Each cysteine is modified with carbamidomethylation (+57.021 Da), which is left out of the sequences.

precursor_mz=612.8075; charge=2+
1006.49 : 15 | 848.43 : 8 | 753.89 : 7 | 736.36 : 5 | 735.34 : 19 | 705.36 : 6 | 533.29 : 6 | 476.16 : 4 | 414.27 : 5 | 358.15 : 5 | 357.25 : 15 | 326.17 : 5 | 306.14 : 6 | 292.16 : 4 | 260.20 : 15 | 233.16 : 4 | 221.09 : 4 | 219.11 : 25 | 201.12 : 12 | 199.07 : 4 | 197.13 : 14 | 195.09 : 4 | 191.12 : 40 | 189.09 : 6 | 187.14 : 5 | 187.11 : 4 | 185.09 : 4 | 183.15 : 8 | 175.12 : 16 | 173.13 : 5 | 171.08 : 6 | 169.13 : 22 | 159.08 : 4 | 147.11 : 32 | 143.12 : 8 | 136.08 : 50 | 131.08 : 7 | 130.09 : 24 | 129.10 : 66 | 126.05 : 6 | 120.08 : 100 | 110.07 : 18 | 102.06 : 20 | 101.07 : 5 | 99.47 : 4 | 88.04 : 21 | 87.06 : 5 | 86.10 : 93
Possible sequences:
1. FASAISDSGEIK: firm
PTMs: none | Backbone bonds with an ion: 7 of 11
Matched peaks: 147.11 -> y(1) | 260.20 -> y(2) | 533.29 -> y(5) | 735.34 -> y(7) | 848.43 -> y(8) | 1006.49 -> y(10) | 219.11 -> b(2) | 306.14 -> b(3) | 129.10 -> y(1)-H2O | 130.09 -> y(1)-NH3 | 191.12 -> a(2) | 131.08 -> internal AS-CO | 159.08 -> internal AS | 173.13 -> internal IS-CO | 201.12 -> internal IS | 86.10 -> L/I immonium | 88.04 -> D immonium | 102.06 -> E immonium | 120.08 -> F immonium

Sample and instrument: Sample: Glycine max. Conditions of this sample: material: leaf; setting: growth chamber, vermiculite; time: 28 days after planting. The proteins were cleaved with trypsin. Data acquired on Q Exactive HF.